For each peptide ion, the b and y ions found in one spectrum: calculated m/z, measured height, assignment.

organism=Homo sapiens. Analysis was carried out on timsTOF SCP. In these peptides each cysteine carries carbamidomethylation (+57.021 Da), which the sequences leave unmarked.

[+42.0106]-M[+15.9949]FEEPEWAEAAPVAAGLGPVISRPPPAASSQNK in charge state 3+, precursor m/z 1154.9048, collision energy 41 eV
337.122;59 "b_2+", 466.164;63 "b_3+", 498.759;64 "y_10++", 576.810;60 "y_11++", 595.207;54 "b_4+", 620.326;55 "y_12++", 692.260;64 "b_5+", 821.302;39 "b_6+",
959.529;100 "y_20++", 996.511;54 "y_10+", 1007.382;66 "b_7+", 1057.589;62 "y_22++", 1078.419;19 "b_8+", 1128.627;15 "y_24++", 1228.666;47 "y_26++", 1278.498;39 "b_10+"

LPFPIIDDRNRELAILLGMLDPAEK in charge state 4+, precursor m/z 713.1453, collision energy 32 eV
276.155;24 "y_2+", 358.213;30 "b_3+", 444.245;100 "y_4+", 455.265;18 "b_4+", 487.255;35 "y_9++", 559.272;47 "y_5+", 568.349;18 "b_5+", 672.356;32 "y_6+",
681.433;24 "b_6+", 796.460;36 "b_7+", 803.397;31 "y_7+", 825.952;16 "b_14++", 860.418;30 "y_8+", 882.494;30 "b_15++", 939.036;26 "b_16++", 973.502;20 "y_9+",
995.578;20 "b_17++", 1089.609;44 "b_19++", 1181.631;3 "b_10+"

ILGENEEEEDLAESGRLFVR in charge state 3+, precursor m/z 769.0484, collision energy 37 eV
413.239;49 "b_4+", 417.751;56 "y_7++", 517.791;52 "y_9++", 534.340;31 "y_4+", 574.333;100 "y_10++", 631.846;45 "y_11++", 656.325;26 "b_6+", 696.367;36 "y_12++",
760.889;55 "y_13++", 785.368;33 "b_7+", 825.410;60 "y_14++", 886.403;32 "b_16++", 889.931;44 "y_15++", 946.953;51 "y_16++", 1011.474;39 "y_17++", 1039.985;80 "y_18++"

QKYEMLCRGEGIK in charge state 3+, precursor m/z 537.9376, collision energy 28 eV
260.197;72 "y_2+", 410.211;61 "y_7++", 532.273;100 "y_9++", 549.267;77 "b_4+", 596.794;66 "y_10++", 676.808;99 "b_11++", 733.350;64 "b_12++", 953.422;40 "b_7+"

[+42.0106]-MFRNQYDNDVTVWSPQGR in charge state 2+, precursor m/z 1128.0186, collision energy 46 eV
321.127;40 "b_2+", 360.199;91 "y_3+", 544.284;63 "y_5+", 730.363;56 "y_6+", 997.420;100 "b_7+", 1258.617;44 "y_11+"

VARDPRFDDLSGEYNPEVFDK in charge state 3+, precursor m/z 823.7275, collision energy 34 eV
409.208;54 "y_3+", 442.241;65 "b_4+", 479.249;43 "b_8++", 508.277;100 "y_4+", 536.762;64 "b_9++", 636.820;32 "b_11++", 814.360;48 "y_14++", 1014.471;37 "y_17++",
1197.542;29 "y_10+"

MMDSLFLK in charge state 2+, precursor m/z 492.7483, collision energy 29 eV
260.197;39 "y_2+", 263.088;30 "b_2+", 378.115;29 "b_3+", 407.265;93 "y_3+", 520.349;35 "y_4+", 607.381;54 "y_5+", 722.408;100 "y_6+", 853.449;43 "y_7+"

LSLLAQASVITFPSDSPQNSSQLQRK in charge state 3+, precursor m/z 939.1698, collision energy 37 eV
314.207;89 "b_3+", 427.292;100 "b_4+", 498.329;33 "b_5+", 544.357;13 "y_4+", 626.387;64 "b_6+", 786.392;63 "y_14++", 859.926;74 "y_15++", 966.992;61 "y_17++",
996.609;66 "b_10+", 1016.527;42 "y_18++", 1159.590;55 "y_21++", 1195.109;68 "y_22++"

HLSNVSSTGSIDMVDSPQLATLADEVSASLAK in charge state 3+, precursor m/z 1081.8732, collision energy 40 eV
418.266;63 "y_4+", 485.733;35 "b_10++", 489.303;54 "y_5+", 542.275;26 "b_11++", 551.294;49 "b_5+", 552.301;36 "y_11++", 576.335;47 "y_6+", 599.789;47 "b_12++",
602.825;45 "y_12++", 638.326;47 "b_6+", 638.343;61 "y_13++", 665.309;32 "b_13++", 675.404;26 "y_7+", 714.843;60 "b_14++", 725.358;24 "b_7+", 772.357;56 "b_15++",
804.446;63 "y_8+", 807.441;100 "y_16++", 815.872;52 "b_16++", 850.957;50 "y_17++", 883.427;27 "b_9+", 919.473;40 "y_9+", 928.428;40 "b_18++", 970.459;10 "b_10+",
984.970;44 "b_19++", 990.510;64 "y_10+", 1020.489;46 "b_20++", 1071.013;38 "b_21++", 1083.543;43 "b_11+", 1103.594;62 "y_11+", 1127.555;37 "b_22++", 1163.073;27 "b_23++",
1198.570;23 "b_12+", 1204.642;49 "y_12+", 1275.679;37 "y_13+", 1285.108;38 "b_25++", 1334.642;35 "b_26++", 1378.158;28 "b_27++", 1428.679;20 "b_14+"

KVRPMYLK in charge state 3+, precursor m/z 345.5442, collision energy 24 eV
260.197;44 "y_2+", 384.272;49 "b_3+", 388.218;48 "b_6++", 404.231;59 "y_6++", 423.260;61 "y_3+", 453.765;100 "y_7++", 612.365;63 "b_5+", 651.353;13 "y_5+",
775.428;33 "b_6+"

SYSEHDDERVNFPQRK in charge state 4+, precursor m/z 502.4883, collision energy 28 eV
251.103;35 "b_2+", 338.200;19 "y_5++", 431.272;27 "y_3+", 467.177;20 "b_4+", 522.807;14 "y_8++", 528.325;35 "y_4+", 587.328;100 "y_9++", 604.236;21 "b_5+",
644.841;31 "y_10++", 666.776;28 "b_11++", 675.394;24 "y_5+", 702.355;26 "y_11++", 719.263;20 "b_6+", 770.884;38 "y_12++", 789.437;16 "y_6+", 834.290;31 "b_7+",
835.406;19 "y_13++", 878.922;24 "y_14++", 888.505;27 "y_7+"

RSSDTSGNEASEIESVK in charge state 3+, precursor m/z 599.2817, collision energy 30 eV
246.181;52 "y_2+", 288.174;58 "y_5++", 333.213;100 "y_3+", 446.199;63 "b_4+", 462.256;50 "y_4+", 467.697;65 "b_9++", 503.215;62 "b_10++", 547.247;54 "b_5+",
575.340;55 "y_5+", 634.279;31 "b_6+", 691.301;62 "b_7+", 704.383;52 "y_6+", 791.415;90 "y_7+", 805.344;62 "b_8+", 862.452;56 "y_8+", 934.386;50 "b_9+"

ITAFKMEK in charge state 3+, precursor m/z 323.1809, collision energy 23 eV
407.196;33 "y_3+", 427.726;100 "y_7++", 433.245;73 "b_4+", 535.291;69 "y_4+", 682.359;52 "y_5+", 753.396;41 "y_6+"